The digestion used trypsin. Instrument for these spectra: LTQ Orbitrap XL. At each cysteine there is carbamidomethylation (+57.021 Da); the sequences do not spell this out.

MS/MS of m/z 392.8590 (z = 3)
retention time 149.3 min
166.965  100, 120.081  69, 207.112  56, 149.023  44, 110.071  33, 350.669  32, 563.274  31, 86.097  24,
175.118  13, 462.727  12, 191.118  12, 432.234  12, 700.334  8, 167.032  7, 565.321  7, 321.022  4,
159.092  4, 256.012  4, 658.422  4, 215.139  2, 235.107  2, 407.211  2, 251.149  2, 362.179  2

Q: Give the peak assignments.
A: 175.12 y1+ +R, 432.23 y3+ +AW, 563.27 y4+ +M, 700.33 y5+ +H, 350.67 y5++, 407.21 y6++ +L, 235.11 b2+ +SF, 462.73 y7-H2O++, 207.11 a2+, 251.15 internal-LH, 86.10 immonium L/I, 110.07 immonium H, 120.08 immonium F, 159.09 immonium W

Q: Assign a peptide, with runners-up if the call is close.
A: {"SFELHMAWR": "near certain, 99%"}

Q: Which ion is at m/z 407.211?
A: The peak at m/z 407.211 is assigned to y6++, which represents the last 6 residues (LHMAWR), charge 2+.